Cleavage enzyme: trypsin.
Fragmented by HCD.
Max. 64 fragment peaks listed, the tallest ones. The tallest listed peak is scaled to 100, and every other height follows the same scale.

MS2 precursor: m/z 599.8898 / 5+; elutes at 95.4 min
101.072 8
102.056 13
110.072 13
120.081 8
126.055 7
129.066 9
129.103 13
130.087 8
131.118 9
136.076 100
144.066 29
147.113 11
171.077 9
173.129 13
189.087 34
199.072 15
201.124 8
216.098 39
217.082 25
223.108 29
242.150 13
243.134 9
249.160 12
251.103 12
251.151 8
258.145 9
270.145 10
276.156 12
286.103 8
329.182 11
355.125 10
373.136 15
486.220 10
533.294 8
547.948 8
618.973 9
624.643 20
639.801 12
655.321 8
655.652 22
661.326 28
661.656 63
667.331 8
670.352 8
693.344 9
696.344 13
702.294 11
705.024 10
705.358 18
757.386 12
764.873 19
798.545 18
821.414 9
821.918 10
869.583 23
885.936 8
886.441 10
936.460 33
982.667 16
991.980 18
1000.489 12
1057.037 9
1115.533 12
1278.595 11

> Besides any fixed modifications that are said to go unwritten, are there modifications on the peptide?
No modification to report.

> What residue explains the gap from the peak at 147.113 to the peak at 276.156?
Measured gap 129.043 versus residue mass 129.043: a match to glutamate (E).

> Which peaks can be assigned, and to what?
y1 +K = 147.113 | y2 +E = 276.156 | y4 +KE = 533.294 | y5 +H = 670.352 | y6 +S = 757.386 | y9 +TEQ = 1115.533 | y10 +Y = 1278.595 | y10^2+ = 639.801 | y11^2+ +L = 696.344 | y12^2+ +H = 764.873 | y13^2+ +L = 821.414 | y13^3+ = 547.948 | y14^2+ +E = 885.936 | y15^2+ +T = 936.460 | y15^3+ = 624.643 | y16^2+ +Q = 1000.489 | y16^3+ = 667.331 | y17^2+ +L = 1057.037 | y17^3+ = 705.024 | b2 +DT = 217.082 | y1-H2O = 129.103 | y1-NH3 = 130.087 | y2-H2O = 258.145 | y16-NH3^2+ = 991.980 | b2-H2O = 199.072 | b3-H2O = 286.103 | b4-H2O = 373.136 | b5-H2O = 486.220 | b7-H2O = 702.294 | a2 = 189.087 | int(SL-CO) = 173.129 | int(SL) = 201.124 | int(QS) = 216.098 | int(SY-CO) = 223.108 | int(LQ) = 242.150 | int(LE) = 243.134 | int(SY) = 251.103 | int(LH) = 251.151 | immonium Q = 101.072 | immonium E = 102.056 | immonium H = 110.072 | immonium Y = 136.076 | y17^3+ isotope = 705.358 | y13^2+ isotope = 821.918 | y14^2+ isotope = 886.441

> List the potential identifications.
DTSSLESYLQTELHLYTEQSHKEEK (99%)

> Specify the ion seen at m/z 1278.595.
m/z 1278.595 is y10: the last 10 residues (YTEQSHKEEK), charge 1+.

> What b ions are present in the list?
b2.

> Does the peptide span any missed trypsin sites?
Cleavage was missed after K22, for a total of 1.